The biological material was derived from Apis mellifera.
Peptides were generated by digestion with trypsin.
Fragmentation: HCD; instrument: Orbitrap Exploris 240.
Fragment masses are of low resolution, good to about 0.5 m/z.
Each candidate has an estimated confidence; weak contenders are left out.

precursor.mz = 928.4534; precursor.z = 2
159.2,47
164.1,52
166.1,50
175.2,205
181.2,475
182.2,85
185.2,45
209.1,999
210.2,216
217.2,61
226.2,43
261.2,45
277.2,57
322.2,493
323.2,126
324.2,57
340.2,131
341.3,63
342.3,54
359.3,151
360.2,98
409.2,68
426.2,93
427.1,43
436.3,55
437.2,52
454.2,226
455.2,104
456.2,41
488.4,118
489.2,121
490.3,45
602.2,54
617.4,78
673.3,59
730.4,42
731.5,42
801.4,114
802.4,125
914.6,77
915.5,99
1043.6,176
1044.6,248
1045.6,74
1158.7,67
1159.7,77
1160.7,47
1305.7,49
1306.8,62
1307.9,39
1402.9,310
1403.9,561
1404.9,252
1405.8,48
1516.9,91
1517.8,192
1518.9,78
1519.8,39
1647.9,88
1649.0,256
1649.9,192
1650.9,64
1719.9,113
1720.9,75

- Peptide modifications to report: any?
  The answer is no.

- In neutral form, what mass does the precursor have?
  Multiplying (m/z − 1.00728) by 2 gives a neutral mass of 1854.892 Da.

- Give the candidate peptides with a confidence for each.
  HAMNPFDEIAIEEAIR - firm, 99%

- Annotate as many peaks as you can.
  m/z 175.2: y1
m/z 359.3: y3
m/z 488.4: y4
m/z 617.4: y5
m/z 730.4: y6
m/z 801.4: y7
m/z 914.6: y8
m/z 1043.6: y9
m/z 1158.7: y10
m/z 1305.7: y11
m/z 1402.9: y12
m/z 1516.9: y13
m/z 1647.9: y14
m/z 209.1: b2
m/z 340.2: b3
m/z 454.2: b4
m/z 322.2: b3-H2O
m/z 436.3: b4-H2O
m/z 181.2: a2
m/z 426.2: a4

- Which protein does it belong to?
  Electron transfer flavoprotein subunit beta (410308, A0A7M7R479), residues 34 to 49.